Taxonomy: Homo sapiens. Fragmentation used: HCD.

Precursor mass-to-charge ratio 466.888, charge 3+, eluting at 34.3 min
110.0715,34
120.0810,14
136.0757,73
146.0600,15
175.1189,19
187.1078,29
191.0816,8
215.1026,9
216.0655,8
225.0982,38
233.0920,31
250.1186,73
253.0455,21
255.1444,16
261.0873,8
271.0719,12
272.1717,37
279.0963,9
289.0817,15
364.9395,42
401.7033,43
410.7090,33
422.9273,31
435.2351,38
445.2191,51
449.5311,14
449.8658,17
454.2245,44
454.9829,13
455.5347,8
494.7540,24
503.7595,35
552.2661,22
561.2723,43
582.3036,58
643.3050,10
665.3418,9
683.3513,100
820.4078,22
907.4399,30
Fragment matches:
m/z 683.3513: y5
m/z 136.0757: imm(Y)
m/z 250.1186: a2
m/z 582.3036: y4
m/z 445.2191: y7-H2O^2+
m/z 454.2245: y7^2+
m/z 561.2723: y9^2+
m/z 401.7033: y6-H2O^2+
m/z 225.0982: internal-SH
m/z 435.2351: y3
m/z 272.1717: y2
m/z 503.7595: y8^2+
m/z 110.0715: imm(H)
m/z 410.7090: y6^2+
m/z 907.4399: y7
m/z 187.1078: internal-VS
m/z 494.7540: y8-H2O^2+
m/z 820.4078: y6
m/z 552.2661: y9-H2O^2+
m/z 175.1189: y1
m/z 255.1444: y2-NH3
m/z 120.0810: imm(F)
m/z 665.3418: y5-H2O
m/z 215.1026: internal-DV
m/z 279.0963: internal-YD
m/z 261.0873: b2-NH3
Top hit: NYDVSHTFYPR [confident]
Modifications: none; Monoisotopic mass: 1397.6364 Da; Matched intensity: 79%; Source protein: 5'-nucleotidase domain-containing protein 3 (NT5DC3, Q86UY8); Protein's organism: Homo sapiens; Order not shown by the fragments: N1-Y2